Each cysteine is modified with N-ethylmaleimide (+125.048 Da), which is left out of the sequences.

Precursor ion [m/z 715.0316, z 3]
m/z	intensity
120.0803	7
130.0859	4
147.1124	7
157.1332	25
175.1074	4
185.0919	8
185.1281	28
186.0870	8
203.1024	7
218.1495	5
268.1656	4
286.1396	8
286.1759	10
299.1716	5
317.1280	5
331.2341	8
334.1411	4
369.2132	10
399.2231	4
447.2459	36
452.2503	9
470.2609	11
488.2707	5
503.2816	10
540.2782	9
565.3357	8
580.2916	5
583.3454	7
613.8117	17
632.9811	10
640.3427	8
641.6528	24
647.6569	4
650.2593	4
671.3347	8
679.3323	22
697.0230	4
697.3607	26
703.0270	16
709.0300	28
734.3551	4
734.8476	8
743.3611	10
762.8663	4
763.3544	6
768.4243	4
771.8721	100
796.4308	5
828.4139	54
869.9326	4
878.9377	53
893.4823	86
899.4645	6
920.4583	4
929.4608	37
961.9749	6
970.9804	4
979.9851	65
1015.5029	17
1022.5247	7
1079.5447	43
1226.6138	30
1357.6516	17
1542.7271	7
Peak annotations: y15++ = 771.8721; y9 = 893.4823; y19++ = 979.9851; y16++ = 828.4139; y17++ = 878.9377; y11 = 1079.5447; y18++ = 929.4608; y9++ = 447.2459; y12 = 1226.6138; parent-H2O+++ = 709.0300; b2 = 185.1281; y7 = 697.3607; a2 = 157.1332; y13++ = 679.3323; y20++ = 1015.5029; y12++ = 613.8117; y13 = 1357.6516; b5-H2O = 470.2609; b3 = 286.1759; y14++ = 743.3611; b4-H2O = 369.2132; y5 = 503.2816; y11++ = 540.2782; y3 = 331.2341; internal TT-H2O = 185.0919; internal GDL = 286.1396; internal GQ = 186.0870; y14-NH3++ = 734.8476; y6 = 640.3427; y15 = 1542.7271; y10 = 1022.5247; F immonium = 120.0803; b6-H2O = 583.3454; internal TT = 203.1024; y1 = 147.1124; y15-NH3++ = 763.3544; b9-H2O = 899.4645; internal LGQ = 299.1716; b5 = 488.2707; internal GQM = 317.1280; y8 = 796.4308; y2 = 218.1495; y19-H2O++ = 970.9804; y15-H2O++ = 762.8663; internal TT-CO = 175.1074; b3-H2O = 268.1656; b8-H2O = 768.4243; y17-H2O++ = 869.9326; y14-H2O++ = 734.3551; internal FGE = 334.1411; y18-H2O++ = 920.4583; y1-NH3 = 130.0859
Ranking:
1. LATTTLGQMFGEPVGHGDLAK (0.99)
Modified residues: none
Monoisotopic mass: 2142.0779 Da
Precursor mass error: -2.3 ppm
Matched intensity: 90%
Measured neutral mass: 2142.073 Da
Order not fixed by the main ion series: G17-D18

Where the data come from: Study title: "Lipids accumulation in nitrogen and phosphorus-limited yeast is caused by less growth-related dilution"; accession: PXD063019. Species listed for the study: Yarrowia lipolytica and Rhodotorula toruloides. Sample conditions: strain: IFO0880; material: cells; method: label-free data-dependent acquisition, Orbitrap Fusion Lumos. Protein cleavage by trypsin. The technique used to fragment the peptides was HCD.